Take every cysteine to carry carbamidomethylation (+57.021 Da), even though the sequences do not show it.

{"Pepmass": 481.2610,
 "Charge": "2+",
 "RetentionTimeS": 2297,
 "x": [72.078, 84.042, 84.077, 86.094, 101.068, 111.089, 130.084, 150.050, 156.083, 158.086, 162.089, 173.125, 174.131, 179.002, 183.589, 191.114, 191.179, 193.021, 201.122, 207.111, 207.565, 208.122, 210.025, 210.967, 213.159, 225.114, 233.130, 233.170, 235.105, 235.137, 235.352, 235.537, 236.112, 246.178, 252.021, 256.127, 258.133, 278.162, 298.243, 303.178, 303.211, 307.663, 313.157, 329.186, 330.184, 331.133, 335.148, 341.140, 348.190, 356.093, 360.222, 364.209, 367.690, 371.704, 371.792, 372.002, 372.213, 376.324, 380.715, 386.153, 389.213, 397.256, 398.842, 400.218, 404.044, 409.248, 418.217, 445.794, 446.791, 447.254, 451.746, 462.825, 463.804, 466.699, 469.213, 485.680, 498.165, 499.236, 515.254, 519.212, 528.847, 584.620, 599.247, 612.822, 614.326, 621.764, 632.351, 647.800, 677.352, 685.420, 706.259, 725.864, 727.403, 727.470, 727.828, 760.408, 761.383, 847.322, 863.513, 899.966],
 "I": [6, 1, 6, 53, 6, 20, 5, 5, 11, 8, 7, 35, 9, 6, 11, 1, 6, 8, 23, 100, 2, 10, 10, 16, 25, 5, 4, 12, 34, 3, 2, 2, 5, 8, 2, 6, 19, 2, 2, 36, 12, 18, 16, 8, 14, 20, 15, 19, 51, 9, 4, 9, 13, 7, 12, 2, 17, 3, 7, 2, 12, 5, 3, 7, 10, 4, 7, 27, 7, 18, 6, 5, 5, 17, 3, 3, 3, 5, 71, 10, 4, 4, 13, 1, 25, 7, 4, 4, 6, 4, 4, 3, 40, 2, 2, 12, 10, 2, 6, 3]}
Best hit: SFIVPDQR, 80%
Measured neutral mass: 960.507 Da
Peak annotations: 72.078 imm(V), 86.094 imm(L/I), 207.111 a2, 213.159 int IV, 235.105 b2, 258.133 y4 2+, 303.178 y2, 307.663 y5 2+, 330.184 b3-H2O, 348.190 b3, 364.209 y6 2+, 447.254 b4, 515.254 y4, 614.326 y5, 727.403 y6

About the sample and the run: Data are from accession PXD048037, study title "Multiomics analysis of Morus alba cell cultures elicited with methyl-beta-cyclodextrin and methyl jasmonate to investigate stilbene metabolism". The sample was taken from Morus alba. Experimental condition: material: suspension culture cells; extract: total protein, phenol extraction, tryptic digest; time: 24 h. The proteins had been digested by trypsin. Tandem mass spectra were obtained on 6550 iFunnel Q-TOF LC/MS by means of CID fragmentation.